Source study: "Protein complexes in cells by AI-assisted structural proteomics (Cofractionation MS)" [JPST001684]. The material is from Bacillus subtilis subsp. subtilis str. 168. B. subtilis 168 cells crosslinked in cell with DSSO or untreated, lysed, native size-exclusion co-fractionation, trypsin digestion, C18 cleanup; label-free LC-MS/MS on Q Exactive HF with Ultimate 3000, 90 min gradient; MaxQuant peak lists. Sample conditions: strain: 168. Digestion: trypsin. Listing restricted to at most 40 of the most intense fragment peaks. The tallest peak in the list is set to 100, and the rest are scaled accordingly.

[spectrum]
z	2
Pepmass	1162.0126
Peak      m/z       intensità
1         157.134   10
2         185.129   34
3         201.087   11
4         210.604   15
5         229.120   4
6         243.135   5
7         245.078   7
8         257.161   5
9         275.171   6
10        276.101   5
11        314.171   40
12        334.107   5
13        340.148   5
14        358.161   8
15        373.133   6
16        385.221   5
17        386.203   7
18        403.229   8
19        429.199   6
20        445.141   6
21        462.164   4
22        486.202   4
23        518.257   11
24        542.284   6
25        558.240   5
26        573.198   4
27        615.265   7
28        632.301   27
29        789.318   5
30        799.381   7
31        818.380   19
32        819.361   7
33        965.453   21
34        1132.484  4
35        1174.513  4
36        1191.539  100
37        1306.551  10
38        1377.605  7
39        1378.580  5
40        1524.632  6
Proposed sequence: IAELDEQM(+15.99)ADPEFWNDQQK
How sure: 0.99
Modifications: oxidation on M8
Theoretical neutral mass: 2322.0110 Da
Precursor error: -0.2 ppm
Matched intensity: 88%
Bonds covered: 12 of 18
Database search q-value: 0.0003
Protein match: Peptide chain release factor 2 (prfB, P28367)
Residues: 33-51
Species: Bacillus subtilis
Order not shown by the fragments: I1-A2, L4-D5, E6-Q7, A9-D10, P11-E12, Q18-K19
Ions assigned: y_9 at 1191.539 | b_3 at 314.171 | b_2 at 185.129 | y_5 at 632.301 | y_7 at 965.453 | y_6 at 818.380 | int. AE at 201.087 | y_4 at 518.257 | a_2 at 157.134 | int. ELD at 358.161 | y_3 at 403.229 | b_7 at 799.381 | y_11 at 1377.605 | y_3-NH3 at 386.203 | y_5-NH3 at 615.265 | int. DE at 245.078 | int. AELD at 429.199 | b_5 at 542.284 | y_2 at 275.171 | int. DEQ at 373.133 | y_12 at 1524.632 | y_2-H2O at 257.161 | y_3-H2O at 385.221 | int. M(+15.99)AD at 334.107 | int. PEFWND at 789.318 | int. EL at 243.135 | int. ELD-H2O at 340.148 | int. QM(+15.99) at 276.101 | b_10 at 1132.484 | int. LD at 229.120 | int. QM(+15.99)AD at 462.164 | y_9-NH3 at 1174.513